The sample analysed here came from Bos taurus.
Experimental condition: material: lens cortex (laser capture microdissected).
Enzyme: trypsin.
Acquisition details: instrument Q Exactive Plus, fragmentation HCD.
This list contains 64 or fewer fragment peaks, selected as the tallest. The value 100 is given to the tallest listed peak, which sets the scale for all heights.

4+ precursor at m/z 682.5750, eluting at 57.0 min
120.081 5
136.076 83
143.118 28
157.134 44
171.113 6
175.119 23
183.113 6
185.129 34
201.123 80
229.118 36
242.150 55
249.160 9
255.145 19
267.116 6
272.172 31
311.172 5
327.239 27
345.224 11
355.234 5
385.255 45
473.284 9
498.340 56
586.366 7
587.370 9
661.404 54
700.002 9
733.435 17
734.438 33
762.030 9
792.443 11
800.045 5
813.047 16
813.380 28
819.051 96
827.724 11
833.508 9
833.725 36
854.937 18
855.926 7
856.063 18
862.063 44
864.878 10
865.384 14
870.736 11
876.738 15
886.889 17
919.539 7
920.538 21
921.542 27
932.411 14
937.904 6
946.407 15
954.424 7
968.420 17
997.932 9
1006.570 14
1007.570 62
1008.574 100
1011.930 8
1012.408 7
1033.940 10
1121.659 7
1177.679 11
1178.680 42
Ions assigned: {"immonium Y": 136.08, "a2+": 201.12, "y4+": 498.34, "y5+": 661.40, "y3+": 385.26, "y21+++": 833.73, "b2+": 229.12, "y2+": 272.17, "y1+": 175.12, "y2-NH3+": 255.15, "b16++": 886.89, "b17++": 968.42, "y22+++": 876.74, "y6+": 792.44, "b18++": 1033.94, "y18+++": 762.03, "y17+++": 700.00, "immonium F": 120.08}
Peptide candidates: {"VEGGTWAVYERPNFAGYMYILPR, carrying a calcium ion in place of two protons (+37.947 Da) at an undetermined site": "probable, 90%"}
Observed mass: 2726.271 Da